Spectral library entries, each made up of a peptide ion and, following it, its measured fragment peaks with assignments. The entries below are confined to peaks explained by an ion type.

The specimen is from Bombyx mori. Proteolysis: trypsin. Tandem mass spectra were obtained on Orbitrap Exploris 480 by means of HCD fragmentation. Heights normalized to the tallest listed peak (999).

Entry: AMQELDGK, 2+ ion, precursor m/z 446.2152
```
101.07 436 <Imm-Q>,
102.06 122 <Imm-E>,
104.05 398 <Imm-M>,
129.10 911 <y1-H2O>,
130.09 339 <y1-NH3>,
147.11 511 <y1>,
175.09 975 <a2>,
186.12 132 <y2-H2O>,
203.09 148 <b2>,
204.13 999 <y2>,
319.16 335 <y3>,
336.17 154 <y6-H2O++>,
432.25 271 <y4>,
543.27 114 <y5-H2O>,
561.29 380 <y5>,
671.34 204 <y6-H2O>,
672.32 587 <y6-NH3>,
689.35 338 <y6>
```
Posterior probability: 0.99

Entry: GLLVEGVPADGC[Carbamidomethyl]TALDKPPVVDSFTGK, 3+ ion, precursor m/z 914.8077
```
201.12 65 <internal VE-CO>,
204.13 83 <y2>,
213.16 97 <internal LV>,
229.12 106 <internal VE>,
284.13 127 <internal PAD>,
284.20 605 <b3>,
286.14 156 <internal VEG>,
300.16 83 <internal ALD>,
305.18 136 <y3>,
355.27 63 <a4>,
383.27 99 <b4>,
399.23 75 <internal LVEG>,
438.24 74 <internal DKPP>,
452.25 60 <y4>,
539.28 171 <y5>,
569.33 96 <b6>,
650.39 67 <b7-H2O>,
654.31 98 <y6>,
668.40 61 <b7>,
753.38 77 <y7>,
896.46 189 <y17++>,
949.50 84 <y9>,
953.98 61 <y18++>,
1029.03 79 <y20-H2O++>,
1038.02 999 <y20++>,
1046.55 613 <y10>,
1087.55 61 <y21++>,
1116.06 121 <y22++>,
1116.56 197 <y22++ M+1>,
1172.08 60 <y23-NH3++>,
1174.65 199 <y11>,
1180.59 108 <y23++>,
1289.68 166 <y12>,
1402.77 103 <y13>,
1473.81 73 <y14>
```
Posterior probability: 0.99

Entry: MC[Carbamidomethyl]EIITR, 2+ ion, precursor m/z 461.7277
```
102.06 85 <Imm-E>,
104.05 999 <Imm-M>,
133.04 119 <Imm-C(cam)>,
175.12 326 <y1>,
259.14 137 <y2-NH3>,
264.08 101 <a2>,
276.17 161 <y2>,
292.08 209 <b2>,
389.25 281 <y3>,
396.21 100 <y6++>,
502.34 465 <y4>,
613.37 86 <y5-H2O>,
631.38 936 <y5>,
791.41 942 <y6>
```
Posterior probability: 0.99

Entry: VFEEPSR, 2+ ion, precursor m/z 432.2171
```
112.09 89 <Imm-R-NH3>,
120.08 969 <Imm-F>,
158.09 119 <y1-NH3>,
175.12 751 <y1>,
219.15 615 <a2>,
247.14 153 <b2>,
342.18 158 <y3-NH3>,
359.21 440 <y3>,
376.18 536 <b3>,
488.25 345 <y4>,
599.28 140 <y5-H2O>,
617.29 999 <y5>,
764.36 512 <y6>
```
Posterior probability: 0.99